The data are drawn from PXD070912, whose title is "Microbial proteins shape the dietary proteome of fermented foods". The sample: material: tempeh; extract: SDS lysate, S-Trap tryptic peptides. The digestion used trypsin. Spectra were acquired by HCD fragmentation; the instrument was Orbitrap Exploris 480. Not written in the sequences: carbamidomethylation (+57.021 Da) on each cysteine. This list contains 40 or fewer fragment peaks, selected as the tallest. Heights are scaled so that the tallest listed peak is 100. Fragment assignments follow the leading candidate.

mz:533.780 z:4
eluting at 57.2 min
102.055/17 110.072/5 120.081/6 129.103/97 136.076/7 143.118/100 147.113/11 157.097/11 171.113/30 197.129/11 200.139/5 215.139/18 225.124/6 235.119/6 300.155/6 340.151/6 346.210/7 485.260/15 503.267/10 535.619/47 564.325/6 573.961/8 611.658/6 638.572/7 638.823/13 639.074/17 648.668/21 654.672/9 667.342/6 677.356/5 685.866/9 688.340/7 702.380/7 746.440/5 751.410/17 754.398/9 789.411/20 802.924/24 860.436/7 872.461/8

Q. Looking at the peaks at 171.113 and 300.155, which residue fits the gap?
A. The distance between the peaks is 129.042, which fits the residue mass of glutamate (E), 129.043.

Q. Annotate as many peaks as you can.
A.
  102.055 imm E
  110.072 imm H
  129.103 y1-H2O
  143.118 a2
  147.113 y1
  171.113 b2
  235.119 internal PH
  300.155 b3
  346.210 y3
  503.267 y14(3+)
  535.619 y15(3+)
  564.325 y11(2+)
  573.961 y16(3+)
  611.658 y17(3+)
  654.672 y18(3+)
  677.356 y13-NH3(2+)
  685.866 y13(2+)
  688.340 internal PHNEPL
  702.380 y7
  754.398 y14(2+)
  789.411 y8
  802.924 y15(2+)
  860.436 y16(2+)

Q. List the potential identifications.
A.
1. GLEIDPHNEPLKSGLADAQK | confident

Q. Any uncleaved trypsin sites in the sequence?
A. Yes; the enzyme missed 1, after K12.